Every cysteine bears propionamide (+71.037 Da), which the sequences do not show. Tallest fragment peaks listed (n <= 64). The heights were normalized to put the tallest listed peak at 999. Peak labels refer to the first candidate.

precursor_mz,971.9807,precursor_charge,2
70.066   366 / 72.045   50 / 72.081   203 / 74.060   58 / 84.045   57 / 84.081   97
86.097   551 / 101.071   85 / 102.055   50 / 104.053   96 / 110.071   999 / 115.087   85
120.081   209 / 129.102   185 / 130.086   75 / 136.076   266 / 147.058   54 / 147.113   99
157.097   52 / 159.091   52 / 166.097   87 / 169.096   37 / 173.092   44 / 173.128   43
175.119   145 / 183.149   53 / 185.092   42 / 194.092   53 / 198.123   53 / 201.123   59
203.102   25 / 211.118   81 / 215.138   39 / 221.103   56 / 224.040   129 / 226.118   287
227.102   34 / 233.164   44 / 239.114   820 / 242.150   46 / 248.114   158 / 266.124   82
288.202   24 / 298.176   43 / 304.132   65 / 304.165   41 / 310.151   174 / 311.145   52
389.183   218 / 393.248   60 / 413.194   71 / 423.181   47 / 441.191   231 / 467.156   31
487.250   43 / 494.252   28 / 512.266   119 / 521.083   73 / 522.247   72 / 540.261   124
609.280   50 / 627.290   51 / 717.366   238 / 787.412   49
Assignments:
y1 175.119
y6 717.366
b2 239.114
b3 310.151
b4 441.191
b5 540.261
b6 627.290
b2-H2O 221.103
b4-H2O 423.181
b5-H2O 522.247
b6-H2O 609.280
a2 211.118
a4 413.194
a5 512.266
int(GV-CO) 129.102
int(GV) 157.097
int(TA) 173.092
int(SI-CO) 173.128
int(SP) 185.092
int(SI) 201.123
int(SIP) 298.176
int(TAM) 304.132
int(AMVS) 389.183
Imm-P 70.066
Imm-V 72.081
Imm-T 74.060
Imm-L/I 86.097
Imm-M 104.053
Imm-H 110.071
Imm-F 120.081
Imm-W 159.091
Peptide call: HTAMVSWGGVSIPNSPFR
Estimated probability: 0.90
Chemical formula: C87H131N25O24S; Calculated monoisotopic mass: 1941.9520 Da; Share of listed intensity explained: 69%; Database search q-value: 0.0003; Organism: Homo sapiens; Neutral mass: 1941.947 Da; Order not shown by the fragments: H1-T2, W7-I12, P13-F17

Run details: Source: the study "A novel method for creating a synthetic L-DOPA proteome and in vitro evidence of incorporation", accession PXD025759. Source species: Homo sapiens. Sample conditions: strain: SH-SY5Y; material: cell lysate tryptic digest (pooled, untreated cells); treatment: none (unconverted control digest); dose: none. Digestion protease: trypsin. Acquired on Q Exactive.